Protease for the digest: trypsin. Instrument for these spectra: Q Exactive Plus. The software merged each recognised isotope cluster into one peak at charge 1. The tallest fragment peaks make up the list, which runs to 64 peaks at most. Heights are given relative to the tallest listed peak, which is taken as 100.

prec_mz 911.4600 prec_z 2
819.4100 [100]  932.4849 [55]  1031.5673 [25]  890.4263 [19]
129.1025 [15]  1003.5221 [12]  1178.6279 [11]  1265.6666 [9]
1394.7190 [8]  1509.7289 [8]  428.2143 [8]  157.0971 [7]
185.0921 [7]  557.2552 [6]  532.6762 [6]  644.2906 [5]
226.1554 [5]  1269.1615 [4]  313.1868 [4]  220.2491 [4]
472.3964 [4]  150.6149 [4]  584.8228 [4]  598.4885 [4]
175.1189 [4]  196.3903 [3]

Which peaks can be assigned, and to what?
  175.1189 y1
  819.4100 y7
  932.4849 y8
  1031.5673 y9
  1178.6279 y10
  1265.6666 y11
  1394.7190 y12
  1509.7289 y13
  185.0921 b2
  313.1868 b3
  428.2143 b4
  557.2552 b5
  644.2906 b6
  890.4263 b8
  1003.5221 b9
  157.0971 a2
  226.1554 internal PK

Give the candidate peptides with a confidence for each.
1. SPKDESFVLPYQAANR | 99%

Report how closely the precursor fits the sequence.
Calculated m/z 911.4601 implies an error of -0.1 ppm.

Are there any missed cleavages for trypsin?
Cleavage did not occur after K3; the total is 1.

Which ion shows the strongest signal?
That's y7 at m/z 819.4100, in other words the last 7 residues (PYQAANR), charge 1+.

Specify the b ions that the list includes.
b2, b3, b4, b5, b6, b8 and b9.